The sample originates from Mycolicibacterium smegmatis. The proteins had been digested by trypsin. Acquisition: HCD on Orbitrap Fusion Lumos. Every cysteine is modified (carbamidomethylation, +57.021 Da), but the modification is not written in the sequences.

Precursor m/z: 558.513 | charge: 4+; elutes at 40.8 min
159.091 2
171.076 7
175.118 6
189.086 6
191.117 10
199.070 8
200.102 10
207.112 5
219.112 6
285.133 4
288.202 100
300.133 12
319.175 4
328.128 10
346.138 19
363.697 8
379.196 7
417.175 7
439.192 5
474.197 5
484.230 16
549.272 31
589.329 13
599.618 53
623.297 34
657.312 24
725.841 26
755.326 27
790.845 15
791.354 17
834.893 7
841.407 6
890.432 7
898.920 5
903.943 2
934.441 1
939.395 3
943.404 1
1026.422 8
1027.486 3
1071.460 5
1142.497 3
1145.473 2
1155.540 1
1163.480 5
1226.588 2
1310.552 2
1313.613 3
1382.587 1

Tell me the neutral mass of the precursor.
2230.023 Da; that is (m/z − 1.00728) times 4.

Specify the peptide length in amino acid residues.
Residues: 20.

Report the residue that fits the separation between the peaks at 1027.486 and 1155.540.
The residue mass of glutamine (Q) is 128.059, which matches the gap of 128.054.

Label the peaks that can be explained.
175.118 [y1 +R], 288.202 [y2 +L], 589.329 [y5 +SVD], 363.697 [y6^2+ +H], 841.407 [y7 +D], 1027.486 [y8 +W], 1155.540 [y9 +Q], 1226.588 [y10 +A], 1313.613 [y11 +S], 657.312 [y11^2+], 725.841 [y12^2+ +H], 484.230 [y12^3+], 834.893 [y14^2+ +AF], 898.920 [y16^2+ +GA], 599.618 [y16^3+], 934.441 [y17^2+ +A], 623.297 [y17^3+], 199.070 [b2-H2O], 346.138 [b3-H2O], 417.175 [b4-H2O], 474.197 [b5-H2O], 189.086 [a2], 191.117 [int. FA-CO], 200.102 [int. AQ], 219.112 [int. FA], 285.133 [int. FH], 439.192 [int. DHSV], 159.091 [immonium W]

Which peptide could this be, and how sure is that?
- ESFAGAAFHSAQWDHSVDLR, probability 99%

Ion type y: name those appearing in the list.
y1, y2, y5, y6, y7, y8, y9, y10, y11, y12, y14, y16 and y17.

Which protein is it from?
Monooxygenase (MSMEG_1030, A0QR91), residues 155 to 174; it is shared, with other genes numbering 1.

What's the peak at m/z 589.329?
m/z 589.329 is y5: the last 5 residues (SVDLR), charge 1+.